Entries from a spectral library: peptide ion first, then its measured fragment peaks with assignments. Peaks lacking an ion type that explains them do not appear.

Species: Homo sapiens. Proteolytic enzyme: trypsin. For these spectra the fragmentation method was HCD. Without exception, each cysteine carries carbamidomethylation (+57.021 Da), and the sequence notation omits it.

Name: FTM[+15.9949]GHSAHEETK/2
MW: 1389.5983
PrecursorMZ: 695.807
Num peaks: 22
120.0802 183 imm F
129.1016 295 y1-H2O
130.0858 154 y1-NH3
147.1116 298 y1
221.1281 275 a2
248.1597 596 y2
359.1947 171 y3-H2O
377.2000 200 y3
506.2434 210 y4
539.7487 289 y10-CH4SO^2
571.7463 256 y10^2
590.2706 209 y11-CH4SO^2
622.2692 416 y11^2
643.3030 187 y5
663.8070 999 parent-CH4SO^2
677.2709 149 b6
686.7976 292 parent-H2O^2
801.3747 444 y7
938.4304 153 y8
995.4489 312 y9
1078.4908 160 y10-CH4SO
1142.4757 183 y10
How sure: 0.99